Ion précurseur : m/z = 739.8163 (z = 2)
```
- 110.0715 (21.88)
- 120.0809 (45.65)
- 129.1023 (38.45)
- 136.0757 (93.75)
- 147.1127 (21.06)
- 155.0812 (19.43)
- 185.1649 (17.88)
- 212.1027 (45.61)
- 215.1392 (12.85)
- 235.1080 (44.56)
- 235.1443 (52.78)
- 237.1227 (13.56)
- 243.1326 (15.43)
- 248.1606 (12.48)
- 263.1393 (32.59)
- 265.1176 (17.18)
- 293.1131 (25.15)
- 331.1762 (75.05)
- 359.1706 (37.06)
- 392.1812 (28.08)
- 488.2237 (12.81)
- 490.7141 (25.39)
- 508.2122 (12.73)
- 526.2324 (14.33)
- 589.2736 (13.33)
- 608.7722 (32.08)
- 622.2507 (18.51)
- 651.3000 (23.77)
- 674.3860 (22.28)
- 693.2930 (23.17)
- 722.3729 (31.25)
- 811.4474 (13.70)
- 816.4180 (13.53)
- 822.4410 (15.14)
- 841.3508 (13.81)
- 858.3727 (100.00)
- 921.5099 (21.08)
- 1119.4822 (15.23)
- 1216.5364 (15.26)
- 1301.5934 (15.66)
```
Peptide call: DFPGGFPGDTHNAF
Confidence in the match: 0.90
Chemical formula: C68H87N17O21
Bond coverage: 6 of 13
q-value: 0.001
Protein match: Putative glycosyl hydrolase, family 13 (PBR_0338, D8DXY9)
Organism: Segatella baroniae
Precursor neutral mass: 1477.618 Da
Cleavage: one end was not made by the enzyme
Order not shown by the fragments: D1-F2, G4-F6, P7-D9, H11-N12, A13-F14
Peak annotations: 237.1227 y2 | 488.2237 y4 | 589.2736 y5 | 858.3727 y8 | 1119.4822 y11 | 1216.5364 y12 | 608.7722 y12²⁺ | 841.3508 y8-NH3 | 235.1080 a2 | 212.1027 internal PGG | 359.1706 internal FPGG | 508.2122 internal PGDTH | 110.0715 immonium H | 120.0809 immonium F

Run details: Source species: Segatella baroniae B14. Prevotella bryantii B14 was grown anaerobically with or without monensin (ethanol vehicle control) and sampled over 72 h for label-free proteomics. The design compares monensin-treated and control cultures across time points, with triplicate cultures. Sample details: strain: B14; material: cells; medium: M2-B. Proteins were digested with trypsin. Note that the data were acquired on Q Exactive HF with HCD fragmentation.